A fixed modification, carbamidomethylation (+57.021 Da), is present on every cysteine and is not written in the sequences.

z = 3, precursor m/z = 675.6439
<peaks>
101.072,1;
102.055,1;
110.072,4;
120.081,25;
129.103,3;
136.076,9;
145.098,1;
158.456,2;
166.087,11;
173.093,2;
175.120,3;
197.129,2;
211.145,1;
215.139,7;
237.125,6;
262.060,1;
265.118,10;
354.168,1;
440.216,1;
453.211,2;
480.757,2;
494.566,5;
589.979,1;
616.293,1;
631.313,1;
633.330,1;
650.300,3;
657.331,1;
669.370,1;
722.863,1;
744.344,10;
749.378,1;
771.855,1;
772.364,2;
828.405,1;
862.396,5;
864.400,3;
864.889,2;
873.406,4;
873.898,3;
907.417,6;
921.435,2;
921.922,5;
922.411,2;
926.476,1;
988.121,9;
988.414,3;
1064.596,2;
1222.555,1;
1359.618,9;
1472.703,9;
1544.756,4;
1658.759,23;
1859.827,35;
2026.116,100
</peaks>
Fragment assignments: 166.087 y1 +F, 616.293 b5, 744.344 b6 +Q, 907.417 b7 +Y, 1222.555 b10 +ISD, 1359.618 b11 +H, 1472.703 b12 +L, 772.364 b13 2+ +A, 1658.759 b14 +D, 873.406 b15 2+ +S, 1859.827 b16 +N, 988.414 y9-NH3, 120.081 b2-NH3 2+, 864.400 b15-H2O 2+, 864.889 b15-NH3 2+, 921.922 b16-NH3 2+, 453.211 internal ISDH, 101.072 immonium Q, 102.055 immonium E, 110.072 immonium H, 136.076 immonium Y
Likeliest peptide: VREACQYISDHLADSNF (99%)
Elemental formula: C86H129N25O30S
Mass error: +2.0 ppm
Species: Escherichia coli
Specificity: one end was not made by the enzyme
Order taken from the database: V1-C5, I8-D10

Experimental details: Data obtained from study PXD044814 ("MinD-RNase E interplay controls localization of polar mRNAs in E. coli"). This sample is of Escherichia coli origin. Digested with trypsin. MS used: Q Exactive Plus. The peak lists were processed by MaxQuant, which moves fragments of known charge to their 1+ m/z.